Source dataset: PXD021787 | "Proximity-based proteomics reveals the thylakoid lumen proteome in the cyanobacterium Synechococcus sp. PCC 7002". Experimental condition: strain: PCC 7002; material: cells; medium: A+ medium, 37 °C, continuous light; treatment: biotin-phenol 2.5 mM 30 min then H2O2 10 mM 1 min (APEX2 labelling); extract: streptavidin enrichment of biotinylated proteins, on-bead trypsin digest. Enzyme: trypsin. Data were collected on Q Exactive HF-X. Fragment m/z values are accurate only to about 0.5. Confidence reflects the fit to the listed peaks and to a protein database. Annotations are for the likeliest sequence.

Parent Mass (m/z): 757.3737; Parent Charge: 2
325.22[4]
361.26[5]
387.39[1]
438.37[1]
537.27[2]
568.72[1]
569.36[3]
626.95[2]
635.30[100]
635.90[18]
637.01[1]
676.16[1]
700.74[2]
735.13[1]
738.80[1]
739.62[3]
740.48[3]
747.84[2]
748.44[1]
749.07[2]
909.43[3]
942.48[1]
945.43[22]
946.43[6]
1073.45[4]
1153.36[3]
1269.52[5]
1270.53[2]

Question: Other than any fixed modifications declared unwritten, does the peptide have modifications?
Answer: No.

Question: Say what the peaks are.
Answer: 361.26 [y2 +WR]; 945.43 [y8]; 1073.45 [y9 +Q]; 537.27 [y9 2+]; 1269.52 [y11 +PV]; 635.30 [y11 2+]; 569.36 [b5]; 909.43 [b9]; 1153.36 [b11 +ED]; 946.43 [y8 13C]; 1270.53 [y11 13C]

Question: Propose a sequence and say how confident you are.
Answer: IMPVQPATAEDWR - 98%

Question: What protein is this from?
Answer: Gamma-glutamyl phosphate reductase (proA, B1XLA4, Picosynechococcus sp.), residues 294 to 306.

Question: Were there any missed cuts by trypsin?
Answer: There are none.

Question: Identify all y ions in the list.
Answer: y2, y8, y9 and y11.

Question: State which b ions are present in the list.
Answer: b5, b9 and b11.